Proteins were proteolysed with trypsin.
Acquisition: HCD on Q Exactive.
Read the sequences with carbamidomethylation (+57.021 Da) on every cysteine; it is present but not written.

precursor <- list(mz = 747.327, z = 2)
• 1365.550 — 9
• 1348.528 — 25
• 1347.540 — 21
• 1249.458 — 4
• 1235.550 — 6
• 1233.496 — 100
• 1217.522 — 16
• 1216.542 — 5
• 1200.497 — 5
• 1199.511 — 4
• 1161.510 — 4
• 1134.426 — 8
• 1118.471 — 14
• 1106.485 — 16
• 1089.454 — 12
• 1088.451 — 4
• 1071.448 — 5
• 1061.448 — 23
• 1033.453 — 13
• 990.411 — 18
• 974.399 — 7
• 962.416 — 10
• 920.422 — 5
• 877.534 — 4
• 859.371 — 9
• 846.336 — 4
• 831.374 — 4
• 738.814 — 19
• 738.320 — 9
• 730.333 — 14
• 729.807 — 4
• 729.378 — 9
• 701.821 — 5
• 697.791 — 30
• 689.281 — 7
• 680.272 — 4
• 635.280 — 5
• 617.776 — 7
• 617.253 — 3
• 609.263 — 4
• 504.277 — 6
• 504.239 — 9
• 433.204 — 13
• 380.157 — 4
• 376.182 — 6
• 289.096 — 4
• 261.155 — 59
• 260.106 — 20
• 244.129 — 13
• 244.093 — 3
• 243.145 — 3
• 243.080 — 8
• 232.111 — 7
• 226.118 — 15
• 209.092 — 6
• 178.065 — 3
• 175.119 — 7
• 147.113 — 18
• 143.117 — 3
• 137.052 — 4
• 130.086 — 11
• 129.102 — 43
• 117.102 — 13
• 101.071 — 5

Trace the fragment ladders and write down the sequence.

The neutral mass of the precursor (m/z 747.327, 2+) is 1492.639 Da.

y series, read from the C-terminus, starting from water plus a proton (19.018):
y1 147.113: +128.095 = K
y2 261.155: +114.042 = N
y3 376.182: +115.027 = D
y4 433.204: +57.022 = G
y5 504.239: +71.035 = A
y6 635.280: +131.041 = M
y8 920.422: +285.142 = a gap consistent with E + R, or V + W
y? 1106.485: +186.063 = a gap consistent with W, or A + D, or E + G
The last y ion falls 387.16 short of MH+, which corresponds to a stretch that the mass alone does not identify

b ions, from the N-terminus, starting at a proton (1.007):
b2 260.106: +259.099 = a gap consistent with C(+57.02) + V, or M + Q
b? 730.333: +470.227 = a stretch that the mass alone does not identify
b? 859.371: +129.038 = E
b? 990.411: +131.040 = M
b? 1061.448: +71.037 = A
b? 1118.471: +57.023 = G
b? 1233.496: +115.025 = D
b? 1347.540: +114.044 = N
Remainder from the last b ion to MH+ minus water: 128.10 = K

Joining the ladders at b 260.106 and y 1106.485: 128.06 = Q
Joining the ladders at b 730.333 and y 920.422: 156.10 = R

Partial sequence: [gap 259.099]Q[gap 186.063]REMAGDNK.

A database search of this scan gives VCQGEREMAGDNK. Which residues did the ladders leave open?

The gap of 259.099 is VC(+57.02), calculated 259.099.
The gap of 186.063 is GE, calculated 186.064.
Calculated mass 1492.640 Da; observed 1492.639 Da.

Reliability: 99%
Marked peaks:
1233.496	b11
261.155	y2
129.102	y1-H2O
697.791	y12++
1061.448	b9
1347.540	b12
260.106	b2
738.814	precursor-NH3++
990.411	b8
147.113	y1
1106.485	y10
1217.522	y11-NH3
1118.471	b10
730.333	b6
244.129	y2-NH3
433.204	y4
1033.453	a9
1089.454	y10-NH3
130.086	y1-NH3
962.416	a8
859.371	b7
504.239	y5
738.320	precursor-H2O++
617.776	y11++
232.111	a2
689.281	y12-NH3++
376.182	y3
635.280	y6
1216.542	y11-H2O
101.071	imm Q
920.422	y8
831.374	a7
289.096	internal CQ
609.263	y11-NH3++
244.093	internal AGD
243.145	y2-H2O
617.253	b11++